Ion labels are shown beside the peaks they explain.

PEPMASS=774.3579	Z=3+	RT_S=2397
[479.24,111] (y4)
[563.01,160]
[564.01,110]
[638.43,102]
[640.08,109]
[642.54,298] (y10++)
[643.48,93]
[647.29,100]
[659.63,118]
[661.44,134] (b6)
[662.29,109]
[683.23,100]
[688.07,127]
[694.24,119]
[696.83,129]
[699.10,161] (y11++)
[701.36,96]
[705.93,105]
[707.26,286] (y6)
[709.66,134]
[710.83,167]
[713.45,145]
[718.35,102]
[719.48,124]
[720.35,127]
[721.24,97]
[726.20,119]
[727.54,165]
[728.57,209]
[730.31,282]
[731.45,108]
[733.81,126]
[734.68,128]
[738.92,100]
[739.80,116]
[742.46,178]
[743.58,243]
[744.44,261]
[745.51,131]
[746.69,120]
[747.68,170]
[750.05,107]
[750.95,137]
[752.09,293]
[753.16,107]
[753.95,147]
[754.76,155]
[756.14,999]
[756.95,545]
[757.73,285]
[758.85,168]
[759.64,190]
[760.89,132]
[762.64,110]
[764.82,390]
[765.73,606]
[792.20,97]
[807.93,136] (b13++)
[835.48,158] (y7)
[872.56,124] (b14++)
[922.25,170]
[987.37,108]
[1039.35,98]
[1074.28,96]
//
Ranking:
#1 AKQDM[Oxidation]AC[Trioxidation]LIREYQEVMNSK | 0.80
#2 anything else | 0.20

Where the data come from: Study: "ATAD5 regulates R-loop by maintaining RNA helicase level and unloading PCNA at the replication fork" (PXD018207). The biological source of the sample is Homo sapiens. The sample: strain: HEK293T; material: nuclear extract; extract: Strep-Tactin pull-down. Protease: trypsin. Tandem mass spectra were obtained on Orbitrap Fusion Lumos by means of CID fragmentation. Low-resolution MS/MS; allow 0.5 m/z on fragment masses.